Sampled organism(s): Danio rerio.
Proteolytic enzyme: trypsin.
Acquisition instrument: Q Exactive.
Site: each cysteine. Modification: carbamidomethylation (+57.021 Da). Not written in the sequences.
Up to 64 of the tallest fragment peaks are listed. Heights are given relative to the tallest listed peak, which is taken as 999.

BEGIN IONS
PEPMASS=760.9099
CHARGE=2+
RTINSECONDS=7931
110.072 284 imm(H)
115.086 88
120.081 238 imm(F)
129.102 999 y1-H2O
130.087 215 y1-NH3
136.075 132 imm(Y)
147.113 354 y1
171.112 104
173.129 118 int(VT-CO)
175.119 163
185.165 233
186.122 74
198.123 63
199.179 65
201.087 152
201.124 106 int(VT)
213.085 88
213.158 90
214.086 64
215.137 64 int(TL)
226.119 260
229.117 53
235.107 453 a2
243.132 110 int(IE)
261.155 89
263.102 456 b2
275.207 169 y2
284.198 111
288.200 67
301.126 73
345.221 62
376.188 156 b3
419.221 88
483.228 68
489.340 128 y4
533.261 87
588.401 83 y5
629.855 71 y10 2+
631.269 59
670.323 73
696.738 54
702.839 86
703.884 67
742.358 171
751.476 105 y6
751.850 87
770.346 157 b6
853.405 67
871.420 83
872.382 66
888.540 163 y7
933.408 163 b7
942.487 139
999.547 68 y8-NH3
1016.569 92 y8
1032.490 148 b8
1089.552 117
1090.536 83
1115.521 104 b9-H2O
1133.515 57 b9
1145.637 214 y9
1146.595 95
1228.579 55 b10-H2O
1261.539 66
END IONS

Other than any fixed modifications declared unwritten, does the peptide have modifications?
No, nothing to report.

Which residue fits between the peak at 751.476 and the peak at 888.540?
Gap of 137.064 observed, consistent with residue mass 137.059 for histidine (H).

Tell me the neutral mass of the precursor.
The calculation (m/z − 1.00728) × 2 returns 1519.805 Da.

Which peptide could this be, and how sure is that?
DFIEQHYVTLKK
Estimated confidence: 0.99

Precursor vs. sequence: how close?
The calculated m/z is 760.9090, so the error is +1.2 ppm.

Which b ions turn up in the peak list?
b2, b3, b6, b7, b8 and b9.

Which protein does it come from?
NADH dehydrogenase [ubiquinone] 1 alpha subcomplex subunit 2 (ndufa2, Q4VBI5), residues 37 to 48.